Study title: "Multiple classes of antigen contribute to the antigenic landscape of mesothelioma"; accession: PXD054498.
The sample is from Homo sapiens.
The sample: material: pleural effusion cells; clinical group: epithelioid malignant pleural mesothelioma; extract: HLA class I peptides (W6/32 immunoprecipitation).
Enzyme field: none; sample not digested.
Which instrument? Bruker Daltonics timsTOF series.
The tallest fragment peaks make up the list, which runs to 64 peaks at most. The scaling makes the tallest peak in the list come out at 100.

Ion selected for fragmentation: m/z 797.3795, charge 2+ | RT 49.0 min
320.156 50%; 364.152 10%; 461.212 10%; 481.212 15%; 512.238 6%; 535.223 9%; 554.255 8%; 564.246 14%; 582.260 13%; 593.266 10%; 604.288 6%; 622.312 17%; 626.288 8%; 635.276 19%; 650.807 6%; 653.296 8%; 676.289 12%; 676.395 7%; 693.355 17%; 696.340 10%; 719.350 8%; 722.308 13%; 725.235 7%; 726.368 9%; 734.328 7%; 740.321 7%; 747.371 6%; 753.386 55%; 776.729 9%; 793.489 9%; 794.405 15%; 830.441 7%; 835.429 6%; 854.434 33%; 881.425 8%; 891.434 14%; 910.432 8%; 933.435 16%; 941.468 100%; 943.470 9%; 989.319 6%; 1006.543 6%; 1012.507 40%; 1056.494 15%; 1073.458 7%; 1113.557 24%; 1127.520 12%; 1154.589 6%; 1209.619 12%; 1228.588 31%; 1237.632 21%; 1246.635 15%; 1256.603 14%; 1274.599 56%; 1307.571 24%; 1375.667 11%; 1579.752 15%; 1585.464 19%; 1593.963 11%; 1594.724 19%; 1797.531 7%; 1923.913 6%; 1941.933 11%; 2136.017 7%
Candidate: AFFDTASTGKTFPGF (confidence 99%)
Molecular formula: C76H104N16O22
Monoisotopic mass: 1592.7511 Da
Explained intensity: 53%
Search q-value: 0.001
Protein's organism: Homo sapiens
Neutral mass: 1592.744 Da
Residues whose order the peaks leave open: A1-F2, G9-T11, P13-F15
Annotated peaks:
- y_3, 320.156
- y_7, 753.386
- y_8, 854.434
- y_9, 941.468
- y_10, 1012.507
- y_11, 1113.557
- y_12, 1228.588
- y_13, 1375.667
- b_4, 481.212
- b_5, 582.260
- b_6, 653.296
- b_7, 740.321
- b_11, 1127.520
- b_12, 1274.599
- b_5-H2O, 564.246
- b_6-H2O, 635.276
- b_7-H2O, 722.308
- b_12-H2O, 1256.603
- a_5, 554.255
- internal-FDT, 364.152